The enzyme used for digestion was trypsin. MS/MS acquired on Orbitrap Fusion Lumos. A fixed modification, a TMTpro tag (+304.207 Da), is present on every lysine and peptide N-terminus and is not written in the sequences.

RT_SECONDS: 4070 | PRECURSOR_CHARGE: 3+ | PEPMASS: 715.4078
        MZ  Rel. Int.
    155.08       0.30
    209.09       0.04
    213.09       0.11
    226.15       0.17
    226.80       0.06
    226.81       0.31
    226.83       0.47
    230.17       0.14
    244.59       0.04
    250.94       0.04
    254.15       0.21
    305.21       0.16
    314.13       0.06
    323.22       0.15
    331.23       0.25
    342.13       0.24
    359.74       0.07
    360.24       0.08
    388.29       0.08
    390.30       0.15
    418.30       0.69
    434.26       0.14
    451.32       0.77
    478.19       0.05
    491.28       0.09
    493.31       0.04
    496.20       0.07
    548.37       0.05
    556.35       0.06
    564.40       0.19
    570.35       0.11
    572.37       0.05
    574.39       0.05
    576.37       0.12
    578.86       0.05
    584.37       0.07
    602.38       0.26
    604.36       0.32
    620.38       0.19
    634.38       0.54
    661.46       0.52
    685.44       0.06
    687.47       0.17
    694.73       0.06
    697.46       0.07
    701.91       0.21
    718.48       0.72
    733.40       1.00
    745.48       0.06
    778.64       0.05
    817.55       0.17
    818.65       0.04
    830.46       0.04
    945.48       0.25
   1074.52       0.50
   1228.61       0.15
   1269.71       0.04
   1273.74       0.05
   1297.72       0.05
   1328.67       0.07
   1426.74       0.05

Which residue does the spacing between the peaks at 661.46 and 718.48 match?
Difference 57.02, in line with glycine (G) (residue mass 57.02).

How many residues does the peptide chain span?
15 residues in total.

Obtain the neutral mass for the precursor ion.
A neutral mass of 2143.202 Da follows from (m/z − 1.00728) × 3.

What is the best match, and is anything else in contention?
EGIEPDQ(deam)PGVVGPIK
How sure: firm, 99%
Alternative assignments: none

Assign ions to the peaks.
  451.32 y1
  564.40 y2
  661.46 y3
  331.23 y3(2+)
  718.48 y4
  359.74 y4(2+)
  817.55 y5
  434.26 b1
  491.28 b2
  604.36 b3
  733.40 b4
  830.46 b5
  945.48 b6
  1074.52 b7
  1228.61 b9
  1426.74 b11
  576.37 a3
  155.08 internal PG
  213.09 internal PD
  254.15 internal PGV
  342.13 internal EPD
  496.20 internal PDQ(deam)PG
  305.21 intact tag

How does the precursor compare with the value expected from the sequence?
The mass error is -0.3 ppm, as the calculated m/z is 715.4080.

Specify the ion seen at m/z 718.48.
m/z 718.48 is due to y4, that is, the last 4 residues (GPIK), charge 1+.

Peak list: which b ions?
b1, b2, b3, b4, b5, b6, b7, b9 and b11.

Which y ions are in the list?
y1, y2, y3, y4 and y5.